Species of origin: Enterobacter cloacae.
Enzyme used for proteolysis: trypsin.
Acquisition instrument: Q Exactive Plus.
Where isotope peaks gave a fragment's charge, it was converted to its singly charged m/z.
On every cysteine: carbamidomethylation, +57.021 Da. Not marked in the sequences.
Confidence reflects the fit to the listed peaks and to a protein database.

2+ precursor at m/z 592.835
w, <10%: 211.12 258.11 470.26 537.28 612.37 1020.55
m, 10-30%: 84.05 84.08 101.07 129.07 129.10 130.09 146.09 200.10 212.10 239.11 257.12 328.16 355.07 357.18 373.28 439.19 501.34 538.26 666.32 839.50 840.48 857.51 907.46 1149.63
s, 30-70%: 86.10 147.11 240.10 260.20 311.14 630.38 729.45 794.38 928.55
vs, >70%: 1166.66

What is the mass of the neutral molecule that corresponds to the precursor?
Using (m/z − 1.00728) × 2, the mass is 1183.655 Da.

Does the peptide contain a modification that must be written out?
Negative.

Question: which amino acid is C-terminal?
Lysine, written K.

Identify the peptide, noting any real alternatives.
QQAQVEQILK 0.99

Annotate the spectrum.
240.10 is b2-NH3, 729.45 is y6, 928.55 is y8, 630.38 is y5, 794.38 is b7-H2O, 86.10 is Imm-L/I, 147.11 is y1, 311.14 is b3-NH3, 260.20 is y2, 101.07 is a1, 907.46 is b8-H2O, 129.10 is y1-H2O, 840.48 is y7-NH3, 84.05 is Imm-E-H2O, 200.10 is internal-QA, 666.32 is b6-H2O, 328.16 is b3, 239.11 is b2-H2O, 439.19 is b4-NH3, 130.09 is y1-NH3, 501.34 is y4, 857.51 is y7, 257.12 is b2, 839.50 is y7-H2O, 373.28 is y3, 357.18 is internal-QVE, 538.26 is b5-NH3, 84.08 is Imm-K-NH3, 1020.55 is b9-H2O, 537.28 is b5-H2O, 470.26 is internal-VEQI, 258.11 is internal-EQ, 612.37 is y5-H2O